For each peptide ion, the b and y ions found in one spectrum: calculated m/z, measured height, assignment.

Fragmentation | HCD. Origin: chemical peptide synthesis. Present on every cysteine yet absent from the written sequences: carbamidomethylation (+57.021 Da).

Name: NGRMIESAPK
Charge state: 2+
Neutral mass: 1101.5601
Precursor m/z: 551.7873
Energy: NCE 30
147.1128, 397 y1
244.1656, 945 y2
315.2027, 204 y3
394.6896, 43 b7 2+
402.2347, 131 y4
531.2773, 43 y5
701.3399, 181 b6
775.4019, 45 y7
788.3719, 38 b7
859.4091, 999 b8

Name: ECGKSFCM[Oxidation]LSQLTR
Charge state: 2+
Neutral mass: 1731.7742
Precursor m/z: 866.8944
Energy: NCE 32
175.1190, 480 y1
276.1666, 358 y2
290.0805, 407 b2
389.2507, 205 y3
517.3093, 206 y4
562.2290, 291 b5
604.3413, 538 y5
717.4254, 442 y6
722.3578, 376 y12 2+
802.3731, 956 y13 2+
864.4608, 202 y7
1024.4915, 572 y8
1258.5918, 999 y10
1443.7083, 221 y12

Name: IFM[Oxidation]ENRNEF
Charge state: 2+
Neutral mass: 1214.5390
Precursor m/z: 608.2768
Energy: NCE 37
166.0863, 999 y1
261.1598, 178 b2
565.2729, 104 y4
679.3158, 225 y5
808.3584, 347 y6
955.3938, 295 y7
1102.4623, 178 y8

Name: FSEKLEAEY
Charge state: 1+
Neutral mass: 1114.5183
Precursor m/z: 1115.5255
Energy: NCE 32
182.0812, 26 y1
235.1077, 113 b2
364.1503, 193 b3
492.2453, 312 b4
605.3293, 999 b5
734.3719, 669 b6
752.3825, 189 y6
805.4091, 430 b7
881.4251, 38 y7
934.4517, 318 b8

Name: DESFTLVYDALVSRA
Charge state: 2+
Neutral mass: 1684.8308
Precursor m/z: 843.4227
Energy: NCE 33
245.0768, 313 b2
246.1561, 51 y2
332.1089, 229 b3
333.1881, 165 y3
432.2565, 148 y4
479.1772, 29 b4
545.3406, 112 y5
580.2249, 92 b5
616.3777, 393 y6
693.3090, 64 b6
731.4046, 292 y7
792.3774, 20 b7
894.4680, 999 y8
993.5364, 805 y9
1106.6205, 441 y10
1207.6681, 418 y11
1354.7366, 65 y12
1441.7686, 67 y13

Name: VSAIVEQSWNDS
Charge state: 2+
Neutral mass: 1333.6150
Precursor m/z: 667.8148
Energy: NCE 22
106.0499, 53 y1
187.1077, 71 b2
221.0768, 463 y2
258.1448, 282 b3
335.1198, 431 y3
371.2289, 999 b4
470.2973, 972 b5
521.1990, 245 y4
599.3399, 404 b6
608.2311, 717 y5
727.3985, 597 b7
736.2897, 424 y6
814.4305, 186 b8
865.3323, 834 y7
964.4007, 363 y8
1114.5527, 216 b10

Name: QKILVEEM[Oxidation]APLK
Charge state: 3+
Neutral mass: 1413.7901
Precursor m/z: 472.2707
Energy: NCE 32
147.1128, 337 y1
257.1608, 43 b2
260.1969, 152 y2
288.1647, 16 y5 2+
356.2236, 35 b6 2+
357.2496, 999 y3
370.2449, 209 b3
420.7449, 11 b7 2+
428.2867, 472 y4
483.3289, 180 b4
575.3221, 351 y5
582.3973, 58 b5
704.3647, 517 y6
711.4399, 18 b6
833.4073, 643 y7
840.4825, 12 b7
932.4758, 122 y8
1045.5598, 37 y9
1158.6439, 14 y10

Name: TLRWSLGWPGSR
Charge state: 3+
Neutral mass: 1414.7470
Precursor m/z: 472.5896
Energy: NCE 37
175.1190, 192 y1
186.1237, 4 b3 2+
208.6162, 310 y4 2+
215.1390, 29 b2
262.1510, 34 y2
319.1725, 296 y3
371.2401, 81 b3
416.2252, 999 y4
430.2247, 6 y8 2+
500.7718, 9 b8 2+
557.3195, 28 b4
601.3149, 20 y10 2+
602.3045, 38 y5
644.3515, 100 b5
657.8569, 5 y11 2+
659.3260, 108 y6
757.4355, 55 b6
772.4100, 12 y7
814.4570, 338 b7
1000.5363, 19 b8

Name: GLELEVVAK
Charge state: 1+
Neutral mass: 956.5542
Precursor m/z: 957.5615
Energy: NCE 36
147.1128, 559 y1
171.1128, 688 b2
218.1499, 591 y2
300.1554, 699 b3
317.2183, 999 y3
413.2395, 764 b4
416.2867, 423 y4
542.2820, 749 b5
641.3505, 866 b6